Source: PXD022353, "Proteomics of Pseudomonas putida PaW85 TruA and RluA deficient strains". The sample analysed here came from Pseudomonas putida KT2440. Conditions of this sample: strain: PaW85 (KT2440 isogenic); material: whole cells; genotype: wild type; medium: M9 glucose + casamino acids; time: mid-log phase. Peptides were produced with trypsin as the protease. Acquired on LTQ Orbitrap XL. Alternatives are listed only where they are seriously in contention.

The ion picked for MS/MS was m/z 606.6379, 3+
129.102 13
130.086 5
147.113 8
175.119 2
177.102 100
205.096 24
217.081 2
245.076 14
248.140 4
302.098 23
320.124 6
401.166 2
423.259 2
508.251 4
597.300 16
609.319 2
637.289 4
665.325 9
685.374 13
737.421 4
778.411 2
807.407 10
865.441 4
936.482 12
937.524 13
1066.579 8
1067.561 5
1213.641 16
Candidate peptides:
1. GFDEGVFESIKADYLK (99%)
PTMs: none
Chemical formula: C84H124N18O27
Calculated monoisotopic mass: 1816.8883 Da
Explained intensity: 81%
Cleavages seen: 10 of 15
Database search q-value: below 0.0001
Source protein: Sulfate adenylyltransferase subunit 1 (cysNC, Q88NA8)
Measured neutral mass: 1816.892 Da
Annotated peaks:
  147.113 y1+
  423.259 y3+
  609.319 y5+
  737.421 y6+
  937.524 y8+
  1066.579 y9+
  1213.641 y10+
  685.374 y12++
  807.407 y14++
  205.096 b2+
  320.124 b3+
  129.102 y1-H2O+
  130.086 y1-NH3+
  177.102 a2+
  217.081 int(ES)
  245.076 int(DE)
  302.098 int(DEG)
  401.166 int(DEGV)